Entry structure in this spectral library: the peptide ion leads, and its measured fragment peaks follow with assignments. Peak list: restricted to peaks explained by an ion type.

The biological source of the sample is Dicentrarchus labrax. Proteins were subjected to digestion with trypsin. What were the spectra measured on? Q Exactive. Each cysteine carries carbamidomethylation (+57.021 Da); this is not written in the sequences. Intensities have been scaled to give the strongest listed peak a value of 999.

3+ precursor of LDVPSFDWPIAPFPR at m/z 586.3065
#1 157.10[80] PS-CO internal
#2 159.09[611] Imm-W
#3 167.08[85] PS-H2O internal
#4 175.12[69] y1
#5 183.15[281] PI-CO internal
#6 185.09[145] PS internal
#7 201.12[150] a2
#8 211.14[153] PI internal
#9 229.12[386] b2
#10 255.15[272] y2-NH3
#11 258.65[120] y4 2+
#12 272.17[195] y2
#13 282.18[111] PIA internal
#14 314.15[91] PSF-H2O internal
#15 328.19[68] b3
#16 332.16[59] PSF internal
#17 350.13[67] SFD internal
#18 399.24[50] y7 2+
#19 419.24[81] y3
#20 447.19[657] PSFD internal
#21 516.29[930] y4
#22 633.27[160] PSFDW internal
#23 700.41[395] y6
#24 797.47[999] y7
#25 960.45[71] b8
#26 983.55[196] y8
#27 1098.57[70] y9
Probability: 0.99

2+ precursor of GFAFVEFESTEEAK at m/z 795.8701
#1 120.08[999] Imm-F
#2 129.10[143] y1-H2O
#3 130.09[84] y1-NH3
#4 147.11[118] y1
#5 177.10[400] a2
#6 191.12[158] FA-CO internal
#7 205.10[681] b2
#8 218.15[94] y2
#9 219.11[127] FA internal
#10 219.15[350] FV-CO internal
#11 229.12[89] VE internal
#12 247.14[280] FV internal
#13 276.13[699] b3
#14 329.18[79] y3-H2O
#15 347.19[69] y3
#16 395.21[137] a4
#17 423.20[148] b4
#18 476.23[80] y4
#19 577.28[103] y5
#20 664.31[231] y6
#21 793.36[169] y7
#22 940.43[375] y8
#23 1051.46[94] y9-H2O
#24 1069.47[515] y9
#25 1168.54[326] y10
#26 1315.61[87] y11
Probability: 0.99

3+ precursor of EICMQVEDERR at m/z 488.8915
#1 101.07[171] Imm-Q
#2 102.06[199] a1
#3 104.05[371] Imm-M
#4 112.09[189] Imm-R-NH3
#5 133.04[896] Imm-C(cam)
#6 166.11[116] y2 2+
#7 175.12[501] y1
#8 215.14[839] a2
#9 225.12[129] b2-H2O
#10 230.63[327] y3 2+
#11 245.08[127] ED internal
#12 260.11[185] MQ internal
#13 264.08[191] CM-CO internal
#14 292.08[106] CM internal
#15 331.22[233] y2
#16 385.15[274] b3-H2O
#17 402.20[185] y6 2+
#18 420.14[125] CMQ internal
#19 457.23[218] y7-H2O 2+
#20 457.72[330] y7-NH3 2+
#21 460.26[173] y3
#22 466.23[293] y7 2+
#23 531.75[510] y8 2+
#24 603.26[183] y9-NH3 2+
#25 611.77[999] y9 2+
#26 687.30[117] y5-NH3
Probability: 0.99